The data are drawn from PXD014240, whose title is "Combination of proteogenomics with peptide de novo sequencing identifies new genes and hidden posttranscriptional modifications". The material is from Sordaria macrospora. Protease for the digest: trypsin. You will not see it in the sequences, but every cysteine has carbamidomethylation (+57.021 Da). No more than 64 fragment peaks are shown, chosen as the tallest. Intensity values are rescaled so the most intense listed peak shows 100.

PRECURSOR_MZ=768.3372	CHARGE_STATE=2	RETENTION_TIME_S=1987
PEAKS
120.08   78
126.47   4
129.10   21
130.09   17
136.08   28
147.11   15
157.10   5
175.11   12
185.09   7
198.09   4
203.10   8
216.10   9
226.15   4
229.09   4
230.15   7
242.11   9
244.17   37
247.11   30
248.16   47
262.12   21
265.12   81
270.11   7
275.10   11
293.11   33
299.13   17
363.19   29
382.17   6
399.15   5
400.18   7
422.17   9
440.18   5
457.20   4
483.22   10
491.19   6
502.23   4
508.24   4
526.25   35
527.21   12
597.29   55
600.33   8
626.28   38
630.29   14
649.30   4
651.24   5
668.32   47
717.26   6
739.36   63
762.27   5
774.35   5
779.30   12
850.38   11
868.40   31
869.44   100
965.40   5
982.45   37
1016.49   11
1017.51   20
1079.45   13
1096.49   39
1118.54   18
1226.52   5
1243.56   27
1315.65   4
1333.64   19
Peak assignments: 147.11 y1 +K | 248.16 y2 +T | 363.19 y3 +D | 526.25 y4 +Y | 597.29 y5 +A | 668.32 y6 +A | 739.36 y7 +A | 868.40 y8 +E | 982.45 y9 +N | 1096.49 y10 +N | 1243.56 y11 +F | 293.11 b2 +EY | 440.18 b3 +F | 129.10 y1-H2O | 130.09 y1-NH3 | 230.15 y2-H2O | 508.24 y4-H2O | 483.22 y9-NH3++ | 1226.52 y11-NH3 | 275.10 b2-H2O | 422.17 b3-H2O | 651.24 b5-NH3 | 779.30 b6-H2O | 265.12 a2 | 229.09 internal-NN | 262.12 internal-FN | 136.08 imm(Y)
Assignment: EYFNNEAAAYDTK (99%)
Molecular formula: C68H94N16O25
Precursor error: +1.5 ppm
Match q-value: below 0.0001
Protein match: S-adenosyl-L-methionine-dependent methyltransferase (SMACR_06796, A0A8S8ZM04)
Taxon: Sordaria macrospora
Order taken from the database: E1-Y2